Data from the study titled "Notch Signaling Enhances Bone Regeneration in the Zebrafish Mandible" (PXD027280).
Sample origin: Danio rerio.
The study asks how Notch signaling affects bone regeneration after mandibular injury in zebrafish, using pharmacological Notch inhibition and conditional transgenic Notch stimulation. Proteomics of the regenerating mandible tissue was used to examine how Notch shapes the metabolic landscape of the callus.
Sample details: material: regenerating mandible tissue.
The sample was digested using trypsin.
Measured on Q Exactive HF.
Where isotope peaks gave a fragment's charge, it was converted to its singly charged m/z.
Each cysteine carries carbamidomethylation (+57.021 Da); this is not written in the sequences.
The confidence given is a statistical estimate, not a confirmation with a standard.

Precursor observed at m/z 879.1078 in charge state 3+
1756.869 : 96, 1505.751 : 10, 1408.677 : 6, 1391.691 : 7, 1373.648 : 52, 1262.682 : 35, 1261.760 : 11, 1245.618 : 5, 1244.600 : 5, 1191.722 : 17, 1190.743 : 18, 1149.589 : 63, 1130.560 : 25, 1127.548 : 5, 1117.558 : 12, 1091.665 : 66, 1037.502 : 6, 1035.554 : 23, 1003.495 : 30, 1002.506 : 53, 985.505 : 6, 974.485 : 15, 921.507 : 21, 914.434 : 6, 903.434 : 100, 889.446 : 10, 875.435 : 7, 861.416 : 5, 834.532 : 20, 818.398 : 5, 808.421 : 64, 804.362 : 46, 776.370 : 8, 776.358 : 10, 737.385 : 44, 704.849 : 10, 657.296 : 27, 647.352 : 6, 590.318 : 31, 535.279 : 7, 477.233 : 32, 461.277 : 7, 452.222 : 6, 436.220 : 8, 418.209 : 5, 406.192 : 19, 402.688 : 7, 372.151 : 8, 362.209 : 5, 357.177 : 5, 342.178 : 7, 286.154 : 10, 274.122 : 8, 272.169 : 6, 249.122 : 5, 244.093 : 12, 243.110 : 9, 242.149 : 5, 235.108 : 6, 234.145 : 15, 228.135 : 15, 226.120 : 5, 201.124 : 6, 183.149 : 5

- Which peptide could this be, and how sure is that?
  1) REEQNFVVQNEINNLAFLAGDSK (very strong, 99%)

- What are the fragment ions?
  228.135 (int VQ) | 234.145 (y2) | 242.149 (int LAG) | 243.110 (int QN) | 244.093 (int NE) | 286.154 (b2) | 342.178 (int VQN) | 357.177 (int NEI) | 372.151 (int EQN) | 402.688 (b6(2+)) | 406.192 (y4) | 452.222 (b7(2+)) | 477.233 (y5) | 590.318 (y6) | 657.296 (b5) | 737.385 (y7) | 776.370 (a6) | 804.362 (b6) | 808.421 (y8) | 875.435 (a7) | 903.434 (b7) | 921.507 (y9) | 1002.506 (b8) | 1035.554 (y10) | 1130.560 (b9) | 1149.589 (y11) | 1244.600 (b10) | 1262.682 (y12) | 1373.648 (b11) | 1505.751 (y14)

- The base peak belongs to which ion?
  Ion: b7. m/z: 903.434. Corresponds to the first 7 residues (REEQNFV), charge 1+.

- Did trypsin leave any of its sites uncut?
  Number missed: 1, directly after R1.

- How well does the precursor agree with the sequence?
  Using the theoretical m/z of 879.1085, one obtains an error of -0.8 ppm.